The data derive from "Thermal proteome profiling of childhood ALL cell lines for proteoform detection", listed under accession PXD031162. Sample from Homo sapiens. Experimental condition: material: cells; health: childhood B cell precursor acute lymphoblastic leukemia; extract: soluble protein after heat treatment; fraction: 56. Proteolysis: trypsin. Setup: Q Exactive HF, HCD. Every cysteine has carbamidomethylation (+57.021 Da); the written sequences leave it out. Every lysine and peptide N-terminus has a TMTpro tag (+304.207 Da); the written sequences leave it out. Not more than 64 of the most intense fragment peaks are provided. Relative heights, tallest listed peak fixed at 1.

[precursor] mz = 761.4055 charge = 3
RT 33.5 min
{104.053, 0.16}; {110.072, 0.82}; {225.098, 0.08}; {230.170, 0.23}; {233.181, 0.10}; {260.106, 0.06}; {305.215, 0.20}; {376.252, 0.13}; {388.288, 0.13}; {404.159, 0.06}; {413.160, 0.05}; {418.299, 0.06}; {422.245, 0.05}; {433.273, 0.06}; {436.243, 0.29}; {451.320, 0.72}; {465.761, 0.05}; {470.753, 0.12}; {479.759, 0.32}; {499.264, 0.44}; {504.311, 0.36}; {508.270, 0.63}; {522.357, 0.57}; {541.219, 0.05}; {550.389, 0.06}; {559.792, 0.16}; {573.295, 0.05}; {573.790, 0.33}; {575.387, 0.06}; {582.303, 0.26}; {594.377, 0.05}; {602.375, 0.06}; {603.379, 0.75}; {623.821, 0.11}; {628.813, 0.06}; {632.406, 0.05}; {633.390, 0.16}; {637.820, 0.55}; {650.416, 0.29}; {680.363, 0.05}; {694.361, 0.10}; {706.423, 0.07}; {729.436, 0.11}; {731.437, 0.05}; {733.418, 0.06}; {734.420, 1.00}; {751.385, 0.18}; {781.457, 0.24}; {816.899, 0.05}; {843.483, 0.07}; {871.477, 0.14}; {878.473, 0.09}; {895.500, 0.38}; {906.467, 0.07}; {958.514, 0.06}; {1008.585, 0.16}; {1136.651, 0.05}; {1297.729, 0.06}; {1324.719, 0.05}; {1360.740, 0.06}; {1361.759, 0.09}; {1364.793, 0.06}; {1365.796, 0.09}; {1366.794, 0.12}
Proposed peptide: AGAVMHSGMQINMQAK
Chance of being right: 0.99
Bonds covered: 15 of 15
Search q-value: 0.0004
Protein match: Isoform ZAKbeta of Mitogen-activated protein kinase kinase kinase 20 (MAP3K20, Q9NYL2-2)
Measured neutral mass: 2281.195 Da
Fragment annotation:
{104.053, 0.16} "immonium M"; {110.072, 0.82} "immonium H"; {225.098, 0.08} "int HS"; {230.170, 0.23} "?"; {233.181, 0.10} "?"; {260.106, 0.06} "int MQ"; {305.215, 0.20} "tag ion"; {376.252, 0.13} "b1"; {388.288, 0.13} "?"; {404.159, 0.06} "int SGMQ"; {413.160, 0.05} "int MHSG"; {418.299, 0.06} "?"; {422.245, 0.05} "?"; {433.273, 0.06} "b2"; {436.243, 0.29} "b6++"; {451.320, 0.72} "y1"; {465.761, 0.05} "?"; {470.753, 0.12} "b7-H2O++"; {479.759, 0.32} "b7++"; {499.264, 0.44} "b8-H2O++"; {504.311, 0.36} "b3"; {508.270, 0.63} "b8++"; {522.357, 0.57} "y2"; {541.219, 0.05} "?"; {550.389, 0.06} "?"; {559.792, 0.16} "?"; {573.295, 0.05} "?"; {573.790, 0.33} "b9++"; {575.387, 0.06} "a4"; {582.303, 0.26} "?"; {594.377, 0.05} "?"; {602.375, 0.06} "?"; {603.379, 0.75} "b4"; {623.821, 0.11} "?"; {628.813, 0.06} "b10-H2O++"; {632.406, 0.05} "y3-H2O"; {633.390, 0.16} "y3-NH3"; {637.820, 0.55} "b10++"; {650.416, 0.29} "y3"; {680.363, 0.05} "?"; {694.361, 0.10} "b11++"; {706.423, 0.07} "a5"; {729.436, 0.11} "?"; {731.437, 0.05} "?"; {733.418, 0.06} "?"; {734.420, 1.00} "b5"; {751.385, 0.18} "b12++"; {781.457, 0.24} "y4"; {816.899, 0.05} "b13++"; {843.483, 0.07} "a6"; {871.477, 0.14} "b6"; {878.473, 0.09} "y5-NH3"; {895.500, 0.38} "y5"; {906.467, 0.07} "?"; {958.514, 0.06} "b7"; {1008.585, 0.16} "y6"; {1136.651, 0.05} "y7"; {1297.729, 0.06} "?"; {1324.719, 0.05} "?"; {1360.740, 0.06} "?"; {1361.759, 0.09} "?"; {1364.793, 0.06} "?"; {1365.796, 0.09} "?"; {1366.794, 0.12} "?"